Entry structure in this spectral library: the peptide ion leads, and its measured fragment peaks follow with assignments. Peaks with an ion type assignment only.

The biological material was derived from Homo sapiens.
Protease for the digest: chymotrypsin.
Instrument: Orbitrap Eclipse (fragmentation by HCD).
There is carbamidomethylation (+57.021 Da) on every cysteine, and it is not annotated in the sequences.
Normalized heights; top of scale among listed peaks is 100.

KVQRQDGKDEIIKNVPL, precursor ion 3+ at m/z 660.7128
m/z 186.124 (I 8) [int GK], m/z 229.154 (I 100) [y(2)], m/z 311.172 (I 12) [int NVP], m/z 342.216 (I 5) [int KNV], m/z 470.772 (I 6) [b(8)^2+],
m/z 528.280 (I 8) [b(9)^2+], m/z 592.806 (I 9) [b(10)^2+], m/z 649.350 (I 18) [b(11)^2+], m/z 705.887 (I 11) [b(12)^2+], m/z 755.413 (I 19) [b(6)],
m/z 769.934 (I 11) [b(13)^2+], m/z 812.436 (I 11) [b(7)], m/z 817.949 (I 25) [b(14)-H2O^2+], m/z 818.449 (I 28) [b(14)-NH3^2+], m/z 826.958 (I 15) [b(14)^2+],
m/z 867.484 (I 7) [b(15)-H2O^2+], m/z 868.472 (I 12) [y(15)-NH3^2+], m/z 876.493 (I 41) [b(15)^2+], m/z 1055.560 (I 6) [b(9)]
Confidence in the match: firm